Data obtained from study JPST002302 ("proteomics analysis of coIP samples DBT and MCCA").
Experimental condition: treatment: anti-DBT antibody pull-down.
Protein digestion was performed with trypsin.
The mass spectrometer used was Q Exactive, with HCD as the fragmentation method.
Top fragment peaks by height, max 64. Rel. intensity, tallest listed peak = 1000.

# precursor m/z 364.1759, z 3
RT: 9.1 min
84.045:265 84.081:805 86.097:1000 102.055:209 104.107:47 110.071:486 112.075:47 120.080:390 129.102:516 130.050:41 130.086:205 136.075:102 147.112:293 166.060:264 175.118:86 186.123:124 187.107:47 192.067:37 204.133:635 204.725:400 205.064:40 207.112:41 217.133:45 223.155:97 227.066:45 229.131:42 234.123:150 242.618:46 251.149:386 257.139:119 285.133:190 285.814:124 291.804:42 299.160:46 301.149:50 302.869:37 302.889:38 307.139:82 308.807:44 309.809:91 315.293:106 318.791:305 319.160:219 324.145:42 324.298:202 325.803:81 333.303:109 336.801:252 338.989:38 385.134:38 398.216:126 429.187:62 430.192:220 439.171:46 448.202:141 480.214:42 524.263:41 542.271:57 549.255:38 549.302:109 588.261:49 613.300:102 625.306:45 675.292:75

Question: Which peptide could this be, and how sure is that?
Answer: IHFSGTEDGK
Assignment confidence: confident, 99%

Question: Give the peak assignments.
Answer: 147.11: y1, 204.13: y2, 319.16: y3, 448.20: y4, 251.15: b2, 398.22: b3, 542.27: b5, 129.10: y1-H2O, 130.09: y1-NH3, 186.12: y2-H2O, 187.11: y2-NH3, 301.15: y3-H2O, 430.19: y4-H2O, 588.26: y6-H2O, 675.29: y7-H2O, 480.21: y9-H2O^2, 234.12: b4-H2O^2, 524.26: b5-H2O, 625.31: b6-H2O, 223.16: a2, 257.14: HF-CO internal, 285.13: HF internal, 429.19: HFSG internal, 84.05: imm(E-H2O), 84.08: imm(K-NH3), 86.10: imm(L/I), 102.06: imm(E), 110.07: imm(H), 120.08: imm(F)

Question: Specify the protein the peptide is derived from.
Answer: Lipoprotein lipase (Lpl, P11152), residues 347 to 356.

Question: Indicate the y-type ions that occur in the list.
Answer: y1, y2, y3 and y4.

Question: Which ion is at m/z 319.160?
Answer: You are looking at y3 at m/z 319.160, which corresponds to the last 3 residues (DGK), charge 1+.

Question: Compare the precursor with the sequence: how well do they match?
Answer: By calculation the m/z is 364.1770, which means an error of -2.9 ppm.